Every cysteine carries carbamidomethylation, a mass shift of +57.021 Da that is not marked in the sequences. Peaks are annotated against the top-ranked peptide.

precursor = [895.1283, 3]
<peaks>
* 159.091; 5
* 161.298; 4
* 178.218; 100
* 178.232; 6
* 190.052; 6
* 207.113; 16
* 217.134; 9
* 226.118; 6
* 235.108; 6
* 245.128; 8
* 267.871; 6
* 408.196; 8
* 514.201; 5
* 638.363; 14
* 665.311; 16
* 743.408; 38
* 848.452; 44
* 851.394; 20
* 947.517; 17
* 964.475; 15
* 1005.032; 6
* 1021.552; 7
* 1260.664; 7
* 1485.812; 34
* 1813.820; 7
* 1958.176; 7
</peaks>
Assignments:
848.452 y7
947.517 y8
1485.812 y12
743.408 y12^2
1021.552 y16^2
235.108 b2
207.113 a2
408.196 internal YPF
638.363 internal PQAK(+114.04)V
665.311 internal PFYWA
851.394 internal PFYWAW
159.091 immonium W
Peptide: AYPFYWAWLPQAK(+114.04)VPFSQEIK
Est. probability: 90%
Modified residues: a diglycine remnant of ubiquitin on K13 | Formula: C133H183N29O31 | Theoretical neutral mass: 2682.3635 Da | Share of listed intensity explained: 54% | Bond coverage: 5 of 20 | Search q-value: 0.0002 | From protein: Phosphatidylinositol 4-kinase type 2-alpha (PI4K2A, Q9BTU6) | Position in protein: 361-381 | Protein's organism: Homo sapiens | Residues whose order the peaks leave open: A1-Y2, P3-Y5, W6-L9, P10-K13, P15-K21

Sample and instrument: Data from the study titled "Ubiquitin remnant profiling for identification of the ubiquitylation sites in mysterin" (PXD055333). The sample analysed here came from Homo sapiens. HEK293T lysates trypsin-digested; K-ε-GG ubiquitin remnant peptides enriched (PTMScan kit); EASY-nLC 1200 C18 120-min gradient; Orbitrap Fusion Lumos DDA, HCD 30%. Digested with trypsin. Which instrument and fragmentation? Orbitrap Fusion Lumos and HCD.